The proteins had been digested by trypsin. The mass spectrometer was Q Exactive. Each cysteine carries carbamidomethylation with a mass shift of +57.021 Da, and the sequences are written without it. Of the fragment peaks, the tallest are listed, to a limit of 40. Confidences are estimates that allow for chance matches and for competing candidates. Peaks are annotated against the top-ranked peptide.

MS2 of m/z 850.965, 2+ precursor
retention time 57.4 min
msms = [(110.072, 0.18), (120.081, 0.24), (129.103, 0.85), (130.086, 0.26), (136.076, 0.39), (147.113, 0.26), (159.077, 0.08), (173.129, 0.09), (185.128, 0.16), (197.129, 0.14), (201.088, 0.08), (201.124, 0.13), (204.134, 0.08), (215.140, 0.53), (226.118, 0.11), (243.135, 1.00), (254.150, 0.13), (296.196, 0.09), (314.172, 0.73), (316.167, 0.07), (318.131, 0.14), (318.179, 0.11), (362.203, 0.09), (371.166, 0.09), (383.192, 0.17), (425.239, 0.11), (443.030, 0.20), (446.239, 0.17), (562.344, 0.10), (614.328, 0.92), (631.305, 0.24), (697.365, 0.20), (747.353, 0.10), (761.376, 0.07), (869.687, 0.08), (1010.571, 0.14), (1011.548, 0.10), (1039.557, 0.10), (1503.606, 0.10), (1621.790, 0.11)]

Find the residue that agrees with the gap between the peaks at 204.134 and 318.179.
That is a gap of 114.045, so it matches asparagine (N) (residue mass 114.043).

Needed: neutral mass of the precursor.
Subtract 1.00728 from the m/z and multiply the result by 2: 1699.915 Da.

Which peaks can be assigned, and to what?
147.113 y1 +K | 204.134 y2 +G | 318.179 y3 +N | 446.239 y5 +GA | 614.328 y7 +PA | 243.135 b2 +LE | 314.172 b3 +A | 129.103 y1-H2O | 130.086 y1-NH3 | 697.365 y8-CH4SO | 1010.571 y11-CH4SO | 215.140 a2 | 173.129 int LS-CO | 185.128 int AL | 201.088 int EA | 201.124 int LS | 226.118 int PAG

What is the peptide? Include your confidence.
LEALSITIVM[+15.9949]PAGANGK
Posterior probability: 0.90

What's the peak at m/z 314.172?
It is b3 at m/z 314.172: the first 3 residues (LEA), charge 1+.

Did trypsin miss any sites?
No missed cleavages.